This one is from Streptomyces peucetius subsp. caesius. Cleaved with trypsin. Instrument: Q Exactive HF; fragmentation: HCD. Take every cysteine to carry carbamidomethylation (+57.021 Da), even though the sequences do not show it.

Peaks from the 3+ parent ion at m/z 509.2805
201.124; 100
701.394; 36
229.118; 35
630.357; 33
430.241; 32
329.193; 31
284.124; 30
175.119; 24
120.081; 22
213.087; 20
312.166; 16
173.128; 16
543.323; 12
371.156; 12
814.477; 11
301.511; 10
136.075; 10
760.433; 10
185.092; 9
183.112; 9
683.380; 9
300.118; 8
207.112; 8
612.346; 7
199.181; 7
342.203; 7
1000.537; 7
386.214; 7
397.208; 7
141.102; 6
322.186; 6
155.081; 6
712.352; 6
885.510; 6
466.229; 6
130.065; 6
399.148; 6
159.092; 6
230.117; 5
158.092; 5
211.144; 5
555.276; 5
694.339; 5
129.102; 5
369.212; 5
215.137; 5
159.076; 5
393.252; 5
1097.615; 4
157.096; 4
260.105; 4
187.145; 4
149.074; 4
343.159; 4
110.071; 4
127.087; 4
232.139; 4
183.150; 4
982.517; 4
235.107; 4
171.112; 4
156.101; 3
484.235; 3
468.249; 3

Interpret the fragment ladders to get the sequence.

Precursor neutral mass is 1524.820 Da (m/z 509.2805, charge state 3+).

y ladder as read from the C-terminus, with water plus a proton (19.018) as the base:
y1 175.119: +156.101 = R
y2 232.139: +57.020 = G
y3 329.193: +97.054 = P
y4 430.241: +101.048 = T
y5 543.323: +113.082 = L/I
y6 630.357: +87.034 = S
y7 701.394: +71.037 = A
y8 814.477: +113.083 = L/I
y9 885.510: +71.033 = A
y10 1000.537: +115.027 = D
From: last y ion; to: whole peptide (MH+); difference: 525.29 = residues left unassigned

b series, reading in from the N-terminus, initial value a proton (1.007):
b2 229.118: +228.111 = a gap consistent with D + L/I, or E + V, or M + P
b3 342.203: +113.085 = L/I
b ion 712.352: +370.149 = residues left unassigned

From b 342.203, y 1000.537 and the neutral mass: 184.09 = a gap consistent with P + S

Partial sequence: {228.111}L{184.09}DALASLTPGR. L stands for leucine or isoleucine, which have the same mass.

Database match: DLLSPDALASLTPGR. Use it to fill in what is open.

The gap of 228.111 is DL, calculated 228.111.
The gap of 184.09 is SP, calculated 184.085.
Peptide mass: 1524.815 Da (calculated).

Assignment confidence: very strong
Peak labels:
* 201.124 = a2
* 701.394 = y7
* 229.118 = b2
* 630.357 = y6
* 430.241 = y4
* 329.193 = y3
* 284.124 = int. PDA
* 175.119 = y1
* 213.087 = int. PD
* 312.166 = y3-NH3
* 543.323 = y5
* 371.156 = int. SPDA
* 814.477 = y8
* 185.092 = int. SP
* 683.380 = y7-H2O
* 300.118 = int. SPD
* 207.112 = y4-NH3++
* 612.346 = y6-H2O
* 342.203 = b3
* 1000.537 = y10
* 397.208 = int. PDAL
* 155.081 = int. PG
* 712.352 = b7
* 885.510 = y9
* 158.092 = y1-NH3
* 555.276 = int. PDALAS
* 694.339 = b7-H2O
* 369.212 = int. LTPG
* 215.137 = int. LT
* 159.076 = int. AS
* 157.096 = int. SP-CO
* 187.145 = int. LT-CO
* 127.087 = int. PG-CO
* 232.139 = y2
* 468.249 = int. PDALA